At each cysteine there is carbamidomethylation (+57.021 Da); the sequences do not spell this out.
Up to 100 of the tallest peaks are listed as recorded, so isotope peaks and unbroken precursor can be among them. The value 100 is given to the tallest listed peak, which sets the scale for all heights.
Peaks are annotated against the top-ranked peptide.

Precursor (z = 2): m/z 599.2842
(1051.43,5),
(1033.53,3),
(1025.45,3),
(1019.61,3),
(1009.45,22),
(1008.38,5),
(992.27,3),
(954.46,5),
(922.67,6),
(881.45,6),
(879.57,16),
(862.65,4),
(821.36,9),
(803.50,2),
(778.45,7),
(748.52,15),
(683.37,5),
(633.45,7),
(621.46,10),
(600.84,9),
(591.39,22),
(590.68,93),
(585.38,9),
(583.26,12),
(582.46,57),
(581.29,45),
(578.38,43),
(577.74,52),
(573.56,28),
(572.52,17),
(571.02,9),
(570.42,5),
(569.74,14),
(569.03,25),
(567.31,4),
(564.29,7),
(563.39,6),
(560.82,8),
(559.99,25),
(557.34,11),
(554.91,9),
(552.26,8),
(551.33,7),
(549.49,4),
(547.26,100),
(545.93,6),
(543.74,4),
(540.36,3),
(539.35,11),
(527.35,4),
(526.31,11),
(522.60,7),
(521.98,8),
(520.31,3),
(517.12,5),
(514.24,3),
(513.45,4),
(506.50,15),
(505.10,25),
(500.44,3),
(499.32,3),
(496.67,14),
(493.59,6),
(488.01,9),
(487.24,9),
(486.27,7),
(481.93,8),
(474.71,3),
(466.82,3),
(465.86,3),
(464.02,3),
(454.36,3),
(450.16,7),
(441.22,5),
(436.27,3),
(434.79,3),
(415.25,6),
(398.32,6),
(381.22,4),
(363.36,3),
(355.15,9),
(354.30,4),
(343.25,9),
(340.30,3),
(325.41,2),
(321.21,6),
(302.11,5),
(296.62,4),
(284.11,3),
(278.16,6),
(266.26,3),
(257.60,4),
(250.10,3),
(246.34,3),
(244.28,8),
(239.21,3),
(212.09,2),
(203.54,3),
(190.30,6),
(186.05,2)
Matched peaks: 363.36 = b4, 506.50 = y4, 577.74 = y5, 590.68 = p-H2O(2+), 621.46 = b6, 748.52 = y6, 803.50 = b8-H2O, 821.36 = b8, 1009.45 = y9, 1033.53 = b10-H2O
Proposed peptides:
- TSSSSK(carb)AETEK (high, 85%)
Mods: carbamylation on K6 | Elemental formula: C46H80N14O23 | Calculated monoisotopic mass: 1196.5521 Da | Bonds covered: 6 of 10 | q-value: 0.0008 | Species: Bacillus subtilis | Observed mass: 1196.554 Da | Stretches of unproven order: T1-S2, T9-K11

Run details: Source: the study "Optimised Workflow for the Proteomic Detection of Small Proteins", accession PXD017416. This one is from Bacillus subtilis subsp. subtilis str. 168. Experimental condition: strain: 168 trp+; material: cells; extract: Lys-C digest; method: LTQ Orbitrap Elite, CID. Fragment ions were generated by CID. The fragment scans are low resolution (about ±0.5 m/z).